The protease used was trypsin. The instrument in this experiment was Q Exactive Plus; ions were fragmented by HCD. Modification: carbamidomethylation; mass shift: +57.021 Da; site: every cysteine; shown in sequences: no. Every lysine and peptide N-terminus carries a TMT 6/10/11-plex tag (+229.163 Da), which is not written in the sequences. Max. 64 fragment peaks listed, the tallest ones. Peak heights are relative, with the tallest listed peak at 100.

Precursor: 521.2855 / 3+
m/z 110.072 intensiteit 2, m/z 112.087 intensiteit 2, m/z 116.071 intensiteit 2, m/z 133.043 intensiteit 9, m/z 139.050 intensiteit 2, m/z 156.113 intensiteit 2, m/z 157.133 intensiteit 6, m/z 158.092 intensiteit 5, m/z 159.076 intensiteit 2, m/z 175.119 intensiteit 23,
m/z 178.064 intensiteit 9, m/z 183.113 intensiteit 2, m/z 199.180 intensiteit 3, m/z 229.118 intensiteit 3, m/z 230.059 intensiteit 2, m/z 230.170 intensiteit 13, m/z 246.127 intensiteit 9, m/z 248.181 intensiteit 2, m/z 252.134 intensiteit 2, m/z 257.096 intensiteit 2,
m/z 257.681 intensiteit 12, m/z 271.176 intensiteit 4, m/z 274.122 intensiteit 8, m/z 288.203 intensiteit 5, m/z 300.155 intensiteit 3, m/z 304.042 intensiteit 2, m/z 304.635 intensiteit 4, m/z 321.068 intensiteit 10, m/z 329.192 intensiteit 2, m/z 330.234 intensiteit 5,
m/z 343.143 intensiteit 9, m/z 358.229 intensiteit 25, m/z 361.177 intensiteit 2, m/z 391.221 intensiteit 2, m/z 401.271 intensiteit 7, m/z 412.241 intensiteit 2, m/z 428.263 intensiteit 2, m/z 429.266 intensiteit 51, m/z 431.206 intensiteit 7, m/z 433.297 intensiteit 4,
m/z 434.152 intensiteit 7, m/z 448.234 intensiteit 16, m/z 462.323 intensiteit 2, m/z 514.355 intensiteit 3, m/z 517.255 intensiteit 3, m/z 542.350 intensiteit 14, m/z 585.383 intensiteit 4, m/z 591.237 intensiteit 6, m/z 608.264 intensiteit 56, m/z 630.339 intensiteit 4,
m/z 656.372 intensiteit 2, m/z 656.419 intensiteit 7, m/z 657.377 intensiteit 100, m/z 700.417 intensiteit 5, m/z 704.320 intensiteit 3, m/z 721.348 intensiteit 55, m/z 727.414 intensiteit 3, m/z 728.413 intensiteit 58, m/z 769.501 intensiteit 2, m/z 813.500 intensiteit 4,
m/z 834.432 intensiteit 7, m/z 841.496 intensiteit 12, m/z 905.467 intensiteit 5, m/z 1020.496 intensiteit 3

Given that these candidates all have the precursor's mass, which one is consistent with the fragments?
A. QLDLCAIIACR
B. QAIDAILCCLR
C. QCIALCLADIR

B, that is, QAIDAILCCLR.

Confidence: 0.90
Peak identities: 175.119 -> y1 | 288.203 -> y2 | 448.234 -> y3 | 608.264 -> y4 | 304.635 -> y4^2 | 721.348 -> y5 | 361.177 -> y5^2 | 834.432 -> y6 | 905.467 -> y7 | 1020.496 -> y8 | 358.229 -> b1 | 429.266 -> b2 | 542.350 -> b3 | 657.377 -> b4 | 728.413 -> b5 | 841.496 -> b6 | 158.092 -> y1-NH3 | 271.176 -> y2-NH3 | 431.206 -> y3-NH3 | 591.237 -> y4-NH3 | 704.320 -> y5-NH3 | 412.241 -> b2-NH3 | 330.234 -> a1 | 401.271 -> a2 | 514.355 -> a3 | 700.417 -> a5 | 813.500 -> a6 | 229.118 -> internal ID | 246.127 -> internal LC-CO | 274.122 -> internal LC | 300.155 -> internal AID | 321.068 -> internal CC | 434.152 -> internal LCC | 112.087 -> imm. R-NH3 | 133.043 -> imm. C(cam) | 230.170 -> tag ion